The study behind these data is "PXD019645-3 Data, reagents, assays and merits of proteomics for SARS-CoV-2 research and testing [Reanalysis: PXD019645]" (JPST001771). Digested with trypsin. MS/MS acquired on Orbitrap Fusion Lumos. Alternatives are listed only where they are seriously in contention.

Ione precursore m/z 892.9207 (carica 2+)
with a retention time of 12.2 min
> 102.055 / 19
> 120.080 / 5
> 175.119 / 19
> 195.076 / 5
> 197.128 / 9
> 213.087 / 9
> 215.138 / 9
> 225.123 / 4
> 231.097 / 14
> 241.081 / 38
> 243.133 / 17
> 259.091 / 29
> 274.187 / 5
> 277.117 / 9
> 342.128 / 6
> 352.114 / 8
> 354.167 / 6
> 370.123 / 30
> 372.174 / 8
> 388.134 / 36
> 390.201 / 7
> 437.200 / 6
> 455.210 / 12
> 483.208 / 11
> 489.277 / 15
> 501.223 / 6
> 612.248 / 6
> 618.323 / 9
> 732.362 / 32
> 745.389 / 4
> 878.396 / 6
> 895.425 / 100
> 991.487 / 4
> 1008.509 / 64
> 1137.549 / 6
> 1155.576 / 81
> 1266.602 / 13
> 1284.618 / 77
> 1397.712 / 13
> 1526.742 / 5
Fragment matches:
  102.055 a1
  120.080 imm(F)
  175.119 y1
  215.138 int. EI-CO
  225.123 int. EI-H2O
  231.097 a2
  241.081 b2-H2O
  243.133 int. EI
  259.091 b2
  274.187 y2
  277.117 int. EF
  354.167 int. EEI-H2O
  370.123 b3-H2O
  372.174 int. EEI
  388.134 b3
  390.201 int. IEF
  483.208 b4-H2O
  489.277 y4
  501.223 b4
  612.248 b5-H2O
  618.323 y5
  732.362 y6
  878.396 y7-NH3
  895.425 y7
  991.487 y8-NH3
  1008.509 y8
  1155.576 y9
  1266.602 y10-H2O
  1284.618 y10
  1397.712 y11
  1526.742 y12
Rank 1: EEEIEFLYNENTVR
Confidence: 0.99
Formula: C78H117N19O29 | Calculated monoisotopic mass: 1783.8265 Da | Share of listed intensity explained: 91% | Backbone bonds with an ion: 11 of 13 | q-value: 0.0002 | Observed mass: 1783.827 Da | Stretches of unproven order: N11-T12